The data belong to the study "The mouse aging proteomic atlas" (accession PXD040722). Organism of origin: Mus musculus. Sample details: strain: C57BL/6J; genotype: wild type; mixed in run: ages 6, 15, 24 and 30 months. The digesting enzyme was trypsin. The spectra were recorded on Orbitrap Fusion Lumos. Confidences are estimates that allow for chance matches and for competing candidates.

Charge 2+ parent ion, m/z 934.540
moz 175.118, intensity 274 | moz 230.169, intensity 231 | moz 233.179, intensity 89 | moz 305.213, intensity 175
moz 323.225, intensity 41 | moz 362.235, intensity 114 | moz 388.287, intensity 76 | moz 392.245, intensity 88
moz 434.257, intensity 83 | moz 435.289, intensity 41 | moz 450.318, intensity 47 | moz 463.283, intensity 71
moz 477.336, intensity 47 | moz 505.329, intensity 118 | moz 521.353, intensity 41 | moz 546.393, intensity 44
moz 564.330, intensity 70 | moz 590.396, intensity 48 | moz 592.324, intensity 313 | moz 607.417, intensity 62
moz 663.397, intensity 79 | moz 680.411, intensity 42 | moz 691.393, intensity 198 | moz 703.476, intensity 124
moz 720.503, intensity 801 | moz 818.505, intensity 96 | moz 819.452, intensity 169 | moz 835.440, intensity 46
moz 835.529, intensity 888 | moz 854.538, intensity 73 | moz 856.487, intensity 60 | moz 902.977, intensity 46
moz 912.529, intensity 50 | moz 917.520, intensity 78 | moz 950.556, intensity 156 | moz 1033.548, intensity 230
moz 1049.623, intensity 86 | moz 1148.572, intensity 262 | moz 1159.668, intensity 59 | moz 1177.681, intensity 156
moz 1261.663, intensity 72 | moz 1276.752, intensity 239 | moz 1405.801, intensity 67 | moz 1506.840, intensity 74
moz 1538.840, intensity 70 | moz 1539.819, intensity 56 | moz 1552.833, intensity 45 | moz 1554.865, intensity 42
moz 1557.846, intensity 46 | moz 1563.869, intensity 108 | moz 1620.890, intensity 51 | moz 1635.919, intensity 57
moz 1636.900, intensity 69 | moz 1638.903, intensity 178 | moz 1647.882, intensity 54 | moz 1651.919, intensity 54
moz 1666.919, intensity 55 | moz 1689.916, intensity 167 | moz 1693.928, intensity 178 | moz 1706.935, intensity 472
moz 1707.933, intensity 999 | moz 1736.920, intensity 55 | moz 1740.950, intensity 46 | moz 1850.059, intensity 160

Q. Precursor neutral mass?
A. 1867.065 Da, which is the difference m/z − 1.00728 multiplied by 2.

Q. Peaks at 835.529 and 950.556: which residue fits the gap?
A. With a residue mass of 115.027, aspartate (D) matches the gap of 115.027.

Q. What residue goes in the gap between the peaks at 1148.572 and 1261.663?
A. The residue matching the gap of 113.091 is leucine or isoleucine (L/I), residue mass 113.084.

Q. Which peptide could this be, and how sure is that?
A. (tmtpro)-GTEVQVDDIK(tmtpro)R, probability 0.99

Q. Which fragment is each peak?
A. y4 (835.529); y3 (720.503); b3 (592.324); y1 (175.118); b8 (1148.572); y8 (1276.752); b7 (1033.548); b4 (691.393); cleaved tag (305.213); b5 (819.452); y7 (1177.681); y5 (950.556); y3-NH3 (703.476); b1 (362.235); y4-NH3 (818.505); y6 (1049.623); a4 (663.397); y10 (1506.840); b9 (1261.663); b2 (463.283); a3 (564.330); y9 (1405.801); y2 (607.417); y7-H2O (1159.668); y2-NH3 (590.396); internal IK(tmtpro) (546.393); a2 (435.289)